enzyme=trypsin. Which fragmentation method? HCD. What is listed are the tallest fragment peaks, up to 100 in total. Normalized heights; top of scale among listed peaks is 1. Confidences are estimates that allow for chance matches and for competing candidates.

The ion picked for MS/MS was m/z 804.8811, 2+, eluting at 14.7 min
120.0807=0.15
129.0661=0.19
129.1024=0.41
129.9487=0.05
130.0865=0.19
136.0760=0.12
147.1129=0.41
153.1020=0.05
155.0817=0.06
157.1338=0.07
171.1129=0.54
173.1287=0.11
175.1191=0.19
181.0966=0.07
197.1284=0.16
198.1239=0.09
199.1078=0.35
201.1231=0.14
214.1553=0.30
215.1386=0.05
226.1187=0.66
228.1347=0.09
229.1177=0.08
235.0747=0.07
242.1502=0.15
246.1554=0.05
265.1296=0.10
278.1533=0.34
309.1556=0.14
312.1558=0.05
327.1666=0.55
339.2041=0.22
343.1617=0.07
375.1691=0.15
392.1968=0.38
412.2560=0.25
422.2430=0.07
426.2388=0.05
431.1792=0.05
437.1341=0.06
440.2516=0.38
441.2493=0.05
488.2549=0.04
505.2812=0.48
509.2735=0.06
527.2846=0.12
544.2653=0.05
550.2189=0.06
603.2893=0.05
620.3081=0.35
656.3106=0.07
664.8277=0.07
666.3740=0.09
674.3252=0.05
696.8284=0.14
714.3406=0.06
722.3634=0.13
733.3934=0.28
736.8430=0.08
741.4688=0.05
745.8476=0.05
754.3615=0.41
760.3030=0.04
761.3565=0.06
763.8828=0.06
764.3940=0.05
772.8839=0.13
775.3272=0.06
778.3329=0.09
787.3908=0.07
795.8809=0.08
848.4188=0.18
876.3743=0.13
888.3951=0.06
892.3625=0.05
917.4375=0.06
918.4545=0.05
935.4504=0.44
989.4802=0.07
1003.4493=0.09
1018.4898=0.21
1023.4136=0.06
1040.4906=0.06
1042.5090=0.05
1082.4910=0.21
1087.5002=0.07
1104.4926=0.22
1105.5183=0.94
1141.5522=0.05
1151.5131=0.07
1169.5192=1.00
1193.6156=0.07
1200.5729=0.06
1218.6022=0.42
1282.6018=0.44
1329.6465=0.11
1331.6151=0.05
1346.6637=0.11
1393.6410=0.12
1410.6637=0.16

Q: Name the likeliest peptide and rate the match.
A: TPQISM(ox)SDIDLNMK
Certainty: firm, 99%
Competing matches: nothing close

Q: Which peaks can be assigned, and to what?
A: 129.1024 y(1)-H2O, 130.0865 y(1)-NH3, 147.1129 y(1), 171.1129 a(2), 173.1287 internal IS-CO, 181.0966 b(2)-H2O, 198.1239 internal PQ-CO, 199.1078 b(2), 201.1231 internal IS, 214.1553 internal QI-CO, 226.1187 internal PQ, 228.1347 internal LN, 229.1177 internal DI, 235.0747 internal SM(ox), 242.1502 internal QI, 278.1533 y(2), 309.1556 b(3)-H2O, 327.1666 b(3), 339.2041 internal PQI, 343.1617 internal DLN, 375.1691 y(3)-NH3, 392.1968 y(3), 412.2560 a(4), 422.2430 b(4)-H2O, 426.2388 internal PQIS, 431.1792 internal SDID, 437.1341 internal SM(ox)SD, 440.2516 b(4), 488.2549 y(4)-NH3, 505.2812 y(4), 509.2735 b(5)-H2O, 527.2846 b(5), 620.3081 y(5), 656.3106 b(6)-H2O, 674.3252 b(6), 696.8284 y(12)-H2O^2, 722.3634 y(13)-CH4SO^2, 733.3934 y(6), 745.8476 y(13)-NH3^2, 754.3615 y(13)^2, 761.3565 b(7), 772.8839 p-CH4SO^2, 795.8809 p-H2O^2, 848.4188 y(7), 876.3743 b(8), 917.4375 y(8)-H2O, 935.4504 y(8), 1018.4898 y(9)-CH4SO, 1040.4906 b(10)-CH4SO, 1082.4910 y(9), 1104.4926 b(10), 1105.5183 y(10)-CH4SO, 1151.5131 y(10)-H2O, 1169.5192 y(10), 1218.6022 y(11)-CH4SO, 1282.6018 y(11), 1331.6151 b(12), 1346.6637 y(12)-CH4SO, 1393.6410 y(12)-NH3, 1410.6637 y(12)

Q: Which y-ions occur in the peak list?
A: y1, y2, y3, y4, y5, y6, y7, y8, y9, y10, y11, y12 and y13.

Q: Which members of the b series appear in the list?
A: b2, b3, b4, b5, b6, b7, b8, b10 and b12.

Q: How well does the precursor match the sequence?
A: Compared with the calculated m/z (804.8840), the error amounts to -3.6 ppm.

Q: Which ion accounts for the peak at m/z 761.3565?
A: Identity of m/z 761.3565: b(7) - the first 7 residues (TPQISMS), charge 1+.